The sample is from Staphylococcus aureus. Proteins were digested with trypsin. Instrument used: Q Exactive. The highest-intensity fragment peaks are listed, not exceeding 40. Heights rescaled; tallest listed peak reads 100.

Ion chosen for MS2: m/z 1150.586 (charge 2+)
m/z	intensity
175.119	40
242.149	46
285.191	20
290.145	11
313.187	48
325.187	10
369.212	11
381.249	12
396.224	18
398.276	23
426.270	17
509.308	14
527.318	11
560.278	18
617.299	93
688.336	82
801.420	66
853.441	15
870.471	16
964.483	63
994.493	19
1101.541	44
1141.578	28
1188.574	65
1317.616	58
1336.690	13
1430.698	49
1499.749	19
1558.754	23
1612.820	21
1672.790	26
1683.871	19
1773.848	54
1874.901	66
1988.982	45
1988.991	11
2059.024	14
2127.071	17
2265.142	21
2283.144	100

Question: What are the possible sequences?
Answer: AGLALTTNQLESHYLAGGNVDR
Probability: 99%

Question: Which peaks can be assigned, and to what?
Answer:
- y1, 175.119
- y2, 290.145
- y5, 560.278
- y6, 617.299
- y7, 688.336
- y8, 801.420
- y9, 964.483
- y10, 1101.541
- y11, 1188.574
- y12, 1317.616
- y13, 1430.698
- y14, 1558.754
- y15, 1672.790
- y16, 1773.848
- y17, 1874.901
- y18++, 994.493
- y19, 2059.024
- b3, 242.149
- b4, 313.187
- b5, 426.270
- b6, 527.318
- b9, 870.471
- b13, 1336.690
- b14, 1499.749
- b15, 1612.820
- b16, 1683.871
- b6-H2O, 509.308
- b9-NH3, 853.441
- a4, 285.191
- a5, 398.276
- p-H2O++, 1141.578

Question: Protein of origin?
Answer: Flotillin-like protein FloA (floA, Q99TS3), residues 67 to 88.

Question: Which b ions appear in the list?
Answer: b3, b4, b5, b6, b9, b13, b14, b15 and b16.